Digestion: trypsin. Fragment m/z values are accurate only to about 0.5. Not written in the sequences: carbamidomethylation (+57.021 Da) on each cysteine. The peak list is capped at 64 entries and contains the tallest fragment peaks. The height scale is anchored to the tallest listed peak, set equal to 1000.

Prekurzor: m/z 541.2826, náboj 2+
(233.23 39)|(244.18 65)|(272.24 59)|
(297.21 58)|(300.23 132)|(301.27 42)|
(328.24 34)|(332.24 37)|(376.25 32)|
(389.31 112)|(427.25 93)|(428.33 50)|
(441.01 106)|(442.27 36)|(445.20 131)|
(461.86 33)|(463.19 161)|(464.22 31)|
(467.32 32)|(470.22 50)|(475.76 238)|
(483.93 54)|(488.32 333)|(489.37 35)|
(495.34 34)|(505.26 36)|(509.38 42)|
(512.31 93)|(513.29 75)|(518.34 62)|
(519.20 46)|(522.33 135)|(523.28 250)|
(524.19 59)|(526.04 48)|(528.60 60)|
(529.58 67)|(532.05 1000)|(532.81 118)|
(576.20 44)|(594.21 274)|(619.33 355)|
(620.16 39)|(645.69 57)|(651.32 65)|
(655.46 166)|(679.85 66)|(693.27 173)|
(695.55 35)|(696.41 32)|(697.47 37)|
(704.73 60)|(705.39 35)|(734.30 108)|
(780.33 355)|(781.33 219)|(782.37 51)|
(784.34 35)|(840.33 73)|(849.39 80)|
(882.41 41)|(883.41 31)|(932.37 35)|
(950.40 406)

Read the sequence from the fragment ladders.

The 2+ precursor at m/z 541.2826 corresponds to a neutral mass of 1080.551 Da.

Beginning at water plus a proton (19.018), read the y ions from the C-terminus:
y2 233.23: +214.21 = possibly D + V, or L/I + T
y4 463.19: +229.96 = possibly D + D, or E + T, or M + V
y5 594.21: +131.02 = M
y6 693.27: +99.06 = V
y7 840.33: +147.06 = F
Delta mass, final y ion to intact peptide (MH+): 241.23 = possibly K/Q + L/I

b ladder, read from the N-terminal end, beginning with a proton (1.007):
b 389.31: +388.30 = an open gap
b 488.32: +99.01 = V
b 619.33: +131.01 = M
b 734.30: +114.97 = D
b 849.39: +115.09 = D
b 950.40: +101.01 = T
From the last b ion to the whole peptide (MH+, less water): 113.15 = L/I

From these steps alone: [241.23 Da]FVMDDTL. I and L are not distinguished.

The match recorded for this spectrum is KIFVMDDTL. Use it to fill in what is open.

Gap 241.23 -> KI (241.179)
Whole peptide: calculated 1080.553 Da, measured 1080.551.

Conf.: 99%
Ions assigned: y2+ 233.23, y4+ 463.19, y5+ 594.21, y6+ 693.27, y7+ 840.33, b3+ 389.31, b4+ 488.32, b5+ 619.33, b6+ 734.30, b7+ 849.39, b8+ 950.40, b8++ 475.76, y4-H2O+ 445.20, y5-H2O+ 576.20, b4-H2O+ 470.22, b8-H2O+ 932.37, prec-H2O++ 532.05, y4+ M+1 464.22, b4+ M+1 489.37, b5+ M+1 620.16